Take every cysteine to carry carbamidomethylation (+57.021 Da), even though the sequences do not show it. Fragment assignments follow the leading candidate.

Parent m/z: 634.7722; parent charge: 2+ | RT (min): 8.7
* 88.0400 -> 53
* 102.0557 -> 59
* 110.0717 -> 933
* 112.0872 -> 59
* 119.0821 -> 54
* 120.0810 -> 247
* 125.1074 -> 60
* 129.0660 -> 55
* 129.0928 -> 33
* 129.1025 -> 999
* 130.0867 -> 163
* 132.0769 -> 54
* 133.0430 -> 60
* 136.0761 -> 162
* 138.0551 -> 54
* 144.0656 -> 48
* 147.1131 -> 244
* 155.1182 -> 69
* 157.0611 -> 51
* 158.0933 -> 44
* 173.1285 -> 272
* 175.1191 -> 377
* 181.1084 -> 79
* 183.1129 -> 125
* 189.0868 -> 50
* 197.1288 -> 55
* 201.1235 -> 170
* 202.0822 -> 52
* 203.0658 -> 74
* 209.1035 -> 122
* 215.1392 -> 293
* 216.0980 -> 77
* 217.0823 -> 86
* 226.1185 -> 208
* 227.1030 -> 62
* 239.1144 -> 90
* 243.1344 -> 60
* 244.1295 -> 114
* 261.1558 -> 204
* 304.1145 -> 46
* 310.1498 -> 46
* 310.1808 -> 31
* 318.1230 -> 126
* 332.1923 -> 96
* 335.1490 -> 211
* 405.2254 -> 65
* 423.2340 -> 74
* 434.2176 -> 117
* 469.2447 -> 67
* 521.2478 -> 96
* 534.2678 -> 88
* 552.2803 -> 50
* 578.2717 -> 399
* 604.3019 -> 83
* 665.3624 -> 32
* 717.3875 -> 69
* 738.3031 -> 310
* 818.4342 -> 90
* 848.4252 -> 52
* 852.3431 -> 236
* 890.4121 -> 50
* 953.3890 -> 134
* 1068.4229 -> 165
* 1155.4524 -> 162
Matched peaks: y1 +R at 175.12 | y2 +C at 335.15 | y3 +V at 434.22 | y4 +S at 521.25 | y5 +G at 578.27 | y6 +C at 738.30 | y7 +N at 852.34 | y8 +T at 953.39 | y9 +D at 1068.42 | y10 +S at 1155.45 | b2 +LS at 201.12 | y1-17 at 158.09 | y2-17 at 318.12 | b2-18 at 183.11 | a2 at 173.13 | int(GSV-18) at 226.12 | int(GSV) at 244.13 | int(SDT) at 304.11 | imm. D at 88.04 | imm. R-17 at 112.09 | imm. C(cam) at 133.04
Leading candidate: LSDTNCGSVCR (99%)
PTMs: only the fixed ones
Molecular formula: C47H81N17O20S2
Calculated monoisotopic mass: 1267.5285 Da
Share of listed intensity explained: 39%
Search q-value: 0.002
Neutral mass: 1267.530 Da
Specificity: one end was not made by the enzyme
Order not fixed by the main ion series: none

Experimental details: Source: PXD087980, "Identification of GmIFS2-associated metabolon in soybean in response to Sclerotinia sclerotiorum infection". The sample originates from Glycine max. Conditions of this sample: strain: Williams 82; material: stem; genotype: GmIFS2-YFP transgenic; treatment: Sclerotinia sclerotiorum infection; extract: anti-GFP co-immunoprecipitation. Digestion of the proteins employed trypsin. The instrument in this experiment was Q Exactive.